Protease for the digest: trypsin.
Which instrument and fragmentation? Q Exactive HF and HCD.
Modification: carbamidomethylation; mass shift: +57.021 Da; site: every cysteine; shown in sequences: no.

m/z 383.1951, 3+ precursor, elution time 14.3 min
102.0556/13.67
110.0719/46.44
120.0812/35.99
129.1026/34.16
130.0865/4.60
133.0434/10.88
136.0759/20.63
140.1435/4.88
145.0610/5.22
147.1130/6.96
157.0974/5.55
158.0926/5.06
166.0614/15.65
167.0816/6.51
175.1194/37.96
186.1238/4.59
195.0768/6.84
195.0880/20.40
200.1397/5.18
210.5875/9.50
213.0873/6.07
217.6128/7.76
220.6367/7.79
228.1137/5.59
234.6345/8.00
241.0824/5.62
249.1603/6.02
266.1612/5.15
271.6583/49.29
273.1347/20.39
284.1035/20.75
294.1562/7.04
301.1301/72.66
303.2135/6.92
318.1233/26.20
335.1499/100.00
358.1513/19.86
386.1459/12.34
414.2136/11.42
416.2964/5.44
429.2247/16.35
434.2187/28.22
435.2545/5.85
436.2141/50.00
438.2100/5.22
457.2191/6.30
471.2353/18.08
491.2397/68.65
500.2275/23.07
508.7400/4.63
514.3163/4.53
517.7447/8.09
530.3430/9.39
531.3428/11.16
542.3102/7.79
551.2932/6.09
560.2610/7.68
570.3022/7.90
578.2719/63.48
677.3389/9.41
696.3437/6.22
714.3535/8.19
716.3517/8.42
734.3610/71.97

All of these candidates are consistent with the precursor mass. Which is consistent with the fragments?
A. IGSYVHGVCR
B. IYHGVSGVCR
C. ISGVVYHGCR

B (IYHGVSGVCR). Matched b and y fragment ions: 7 for A, 14 for B and 3 for C.

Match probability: 99%
Ions assigned:
110.07 → immonium H
129.10 → int. GV-CO
133.04 → immonium C(cam)
136.08 → immonium Y
145.06 → int. SG
157.10 → int. GV
158.09 → y1-NH3
175.12 → y1
195.09 → int. HG
217.61 → y3²⁺
249.16 → a2
273.13 → int. YH-CO
294.16 → int. HGV
301.13 → int. YH
318.12 → y2-NH3
335.15 → y2
358.15 → int. YHG
414.21 → b3
434.22 → y3
436.21 → y8²⁺
457.22 → int. YHGV
471.24 → b4
491.24 → y4
508.74 → y9-H2O²⁺
517.74 → y9²⁺
542.31 → a5
560.26 → y5-H2O
570.30 → b5
578.27 → y5
677.34 → y6
696.34 → b7-H2O
714.35 → b7
716.35 → y7-H2O
734.36 → y7